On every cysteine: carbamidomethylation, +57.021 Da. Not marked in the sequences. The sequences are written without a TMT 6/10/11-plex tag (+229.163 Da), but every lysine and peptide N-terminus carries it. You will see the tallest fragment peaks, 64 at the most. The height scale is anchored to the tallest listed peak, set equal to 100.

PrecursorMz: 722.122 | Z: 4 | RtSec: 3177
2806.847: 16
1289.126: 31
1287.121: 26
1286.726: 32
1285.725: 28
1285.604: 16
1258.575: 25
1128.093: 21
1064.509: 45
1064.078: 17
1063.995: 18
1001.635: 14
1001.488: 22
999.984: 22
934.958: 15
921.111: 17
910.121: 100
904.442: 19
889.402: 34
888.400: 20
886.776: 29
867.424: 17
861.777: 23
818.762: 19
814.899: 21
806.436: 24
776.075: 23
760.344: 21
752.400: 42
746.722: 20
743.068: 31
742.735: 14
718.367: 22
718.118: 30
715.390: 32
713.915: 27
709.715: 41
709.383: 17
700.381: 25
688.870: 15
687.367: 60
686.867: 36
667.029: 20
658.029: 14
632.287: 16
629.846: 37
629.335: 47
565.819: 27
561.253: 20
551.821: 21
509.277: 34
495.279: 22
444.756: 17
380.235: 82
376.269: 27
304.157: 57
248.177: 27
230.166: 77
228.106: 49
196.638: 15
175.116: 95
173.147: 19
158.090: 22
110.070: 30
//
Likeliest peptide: GKDEELQNVREQLQQAQEER [near certain]
Modifications: only the fixed ones
Theoretical neutral mass: 2884.5045 Da
Explained intensity: 40%
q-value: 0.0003
Protein match: GRIP1-associated protein 1 (Gripap1, Q8VD04)
Residues: 525-544
Measured neutral mass: 2884.459 Da
Order not fixed by the main ion series: G1-D3, V9-R10, E11-Q12, Q17-E18
Fragment matches:
ion	m/z
y1-NH3	158.09
y1	175.12
intact tag	230.17
y2	304.16
b3 2+	380.24
b4 2+	444.76
b5 2+	509.28
y4	561.25
b6 2+	565.82
b7 2+	629.85
y5	632.29
b8 2+	686.87
b8 2+ isotope	687.37
b14 3+	709.38
b14 3+ isotope	709.72
y6	760.34
y7	888.40
y15 2+	934.96
y8	1001.49
y17 2+	1064.00
y10	1258.58

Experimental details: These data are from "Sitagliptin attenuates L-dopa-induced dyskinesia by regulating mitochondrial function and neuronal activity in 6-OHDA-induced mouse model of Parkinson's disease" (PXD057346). The sample under study is from Mus musculus. The sample: run type: fraction series; material: striatum; mixed conditions: vehicle + L-dopa and sitagliptin + L-dopa; fraction: fraction 09. Peptides were produced with trypsin as the protease. Instrument = Orbitrap Exploris 240; fragmentation = HCD.